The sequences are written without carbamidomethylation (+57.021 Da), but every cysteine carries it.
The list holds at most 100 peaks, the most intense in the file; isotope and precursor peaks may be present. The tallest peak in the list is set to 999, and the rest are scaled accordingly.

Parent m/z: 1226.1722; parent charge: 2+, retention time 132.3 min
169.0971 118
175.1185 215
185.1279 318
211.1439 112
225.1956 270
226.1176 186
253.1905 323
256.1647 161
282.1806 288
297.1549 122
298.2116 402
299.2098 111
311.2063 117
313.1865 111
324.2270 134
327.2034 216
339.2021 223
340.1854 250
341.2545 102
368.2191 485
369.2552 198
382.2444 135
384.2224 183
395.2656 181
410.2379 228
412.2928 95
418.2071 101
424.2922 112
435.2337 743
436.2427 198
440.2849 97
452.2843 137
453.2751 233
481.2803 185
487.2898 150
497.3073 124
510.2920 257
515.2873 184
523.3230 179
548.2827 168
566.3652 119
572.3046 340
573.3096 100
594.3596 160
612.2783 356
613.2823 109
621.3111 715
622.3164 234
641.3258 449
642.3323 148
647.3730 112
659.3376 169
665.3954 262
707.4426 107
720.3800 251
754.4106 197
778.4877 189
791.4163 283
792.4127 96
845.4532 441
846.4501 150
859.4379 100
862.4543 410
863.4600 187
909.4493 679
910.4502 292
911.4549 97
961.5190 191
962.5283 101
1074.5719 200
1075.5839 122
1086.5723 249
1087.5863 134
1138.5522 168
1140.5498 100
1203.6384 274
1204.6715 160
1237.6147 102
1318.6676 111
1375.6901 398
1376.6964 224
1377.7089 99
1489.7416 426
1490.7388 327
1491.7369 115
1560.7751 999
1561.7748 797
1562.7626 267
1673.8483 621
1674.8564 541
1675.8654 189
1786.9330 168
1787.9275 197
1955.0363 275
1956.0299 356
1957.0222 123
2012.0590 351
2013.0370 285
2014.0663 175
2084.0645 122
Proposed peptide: ALLAAGPALIANGDELVAAVWPYR
ID confidence: 99%
Modified residues: none
Mass error: -1.0 ppm
Share of listed intensity explained: 56%
Backbone bonds with an ion: 19 of 23
Observed mass: 2450.330 Da
Residues whose order the peaks leave open: A1-L2, E15-L16, P22-Y23
Annotation: y14 = 1560.7751 | y14 13C = 1561.7748 | y3 = 435.2337 | y4 = 621.3111 | y15 = 1673.8483 | y15 13C = 1674.8564 | y13 = 1489.7416 | y7 = 862.4543 | b3 = 298.2116 | y12 = 1375.6901 | y18 13C = 1956.0299 | y19 = 2012.0590 | y13 13C = 1490.7388 | b2 = 185.1279 | internal-PAL = 282.1806 | y6 = 791.4163 | y18 = 1955.0363 | y10 = 1203.6384 | b8 = 665.3954 | y5 = 720.3800 | y4 13C = 622.3164 | y12 13C = 1376.6964 | internal-GPAL = 339.2021 | y1 = 175.1185 | y16 13C = 1787.9275 | y8 = 961.5190 | b9 = 778.4877 | y15 13C2 = 1675.8654 | y7 13C = 863.4600 | internal-AGP = 226.1176 | internal-PALI = 395.2656 | y16 = 1786.9330 | internal-LAA = 256.1647 | b7 = 594.3596 | b6 = 497.3073 | y18 13C2 = 1957.0222 | internal-AAGP = 297.1549 | a7 = 566.3652 | internal-PA = 169.0971 | y13 13C2 = 1491.7369 | y11 = 1318.6676 | internal-LAAG = 313.1865 | y8 13C = 962.5283 | y3-NH3 = 418.2071 | y12 13C2 = 1377.7089 | b5 = 440.2849 | y6 13C = 792.4127 | a5 = 412.2928

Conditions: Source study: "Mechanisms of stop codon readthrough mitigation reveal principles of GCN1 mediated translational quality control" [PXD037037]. The study's record names Caenorhabditis elegans and Homo sapiens. Enzyme used for proteolysis: trypsin. Recorded with HCD fragmentation (instrument: Q Exactive HF).